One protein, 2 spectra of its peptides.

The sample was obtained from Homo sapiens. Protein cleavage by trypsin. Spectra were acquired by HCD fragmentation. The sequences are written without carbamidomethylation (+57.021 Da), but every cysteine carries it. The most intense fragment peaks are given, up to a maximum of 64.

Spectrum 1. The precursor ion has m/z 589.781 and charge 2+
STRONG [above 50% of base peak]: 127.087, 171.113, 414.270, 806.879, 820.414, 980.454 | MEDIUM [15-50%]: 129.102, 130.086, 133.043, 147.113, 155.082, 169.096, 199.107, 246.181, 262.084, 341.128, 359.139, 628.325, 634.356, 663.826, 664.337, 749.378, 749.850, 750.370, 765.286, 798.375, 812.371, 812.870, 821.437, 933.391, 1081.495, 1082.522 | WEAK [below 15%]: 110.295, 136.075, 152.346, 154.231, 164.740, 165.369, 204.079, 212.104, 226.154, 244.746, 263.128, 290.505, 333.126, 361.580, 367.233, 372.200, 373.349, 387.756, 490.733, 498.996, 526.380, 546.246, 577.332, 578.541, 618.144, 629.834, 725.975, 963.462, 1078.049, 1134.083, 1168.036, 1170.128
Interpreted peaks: 147.113 -> y1 +K | 246.181 -> y2 +V | 414.270 -> y4 +PA | 577.332 -> y5 +Y | 634.356 -> y6 +G | 749.378 -> y7 +N[Deamidated] | 820.414 -> y8 +A | 980.454 -> y9 +C | 490.733 -> y9^2 | 1081.495 -> y10 +T | 199.107 -> b2 +PT | 359.139 -> b3 +C | 765.286 -> b7 | 129.102 -> y1-H2O | 130.086 -> y1-NH3 | 341.128 -> b3-H2O | 171.113 -> a2 | 169.096 -> internal-PA | 262.084 -> internal-TC | 133.043 -> imm. C(cam) | 136.075 -> imm. Y
Putative peptide: PTCAN[Deamidated]GYPAVK
Chance of being right: 99%
Competing matches: n/a

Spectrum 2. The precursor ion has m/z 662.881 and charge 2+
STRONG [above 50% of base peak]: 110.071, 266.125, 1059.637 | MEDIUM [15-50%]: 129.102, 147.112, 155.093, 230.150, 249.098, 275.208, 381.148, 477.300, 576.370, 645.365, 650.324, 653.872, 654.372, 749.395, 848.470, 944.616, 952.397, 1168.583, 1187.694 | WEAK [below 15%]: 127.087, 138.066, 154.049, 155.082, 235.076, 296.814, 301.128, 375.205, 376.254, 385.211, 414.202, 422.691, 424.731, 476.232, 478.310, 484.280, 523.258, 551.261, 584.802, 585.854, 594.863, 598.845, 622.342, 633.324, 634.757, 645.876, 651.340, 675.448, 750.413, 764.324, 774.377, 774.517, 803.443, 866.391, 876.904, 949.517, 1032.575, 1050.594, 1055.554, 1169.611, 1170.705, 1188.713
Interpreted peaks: 147.112 -> y1 +K | 275.208 -> y2 +K | 376.254 -> y3 +T | 477.300 -> y4 +T | 576.370 -> y5 +V | 675.448 -> y6 +V | 774.517 -> y7 +V | 944.616 -> y9 +GL | 1059.637 -> y10 +D | 1187.694 -> y11 +Q | 266.125 -> b2 +HQ | 381.148 -> b3 +D | 551.261 -> b5 +GL | 650.324 -> b6 +V | 749.395 -> b7 +V | 375.205 -> b7^2 | 848.470 -> b8 +V | 424.731 -> b8^2 | 949.517 -> b9 +T | 129.102 -> y1-H2O | 249.098 -> b2-NH3 | 653.872 -> parent-H2O^2 | 654.372 -> parent-NH3^2 | 230.150 -> internal-TK | 385.211 -> internal-DGLV | 110.071 -> imm. H
Putative peptide: HQDGLVVVTTKK
Chance of being right: 99%
Competing matches: n/a

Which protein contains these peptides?
Mucin-5AC (MUC5AC, P98088).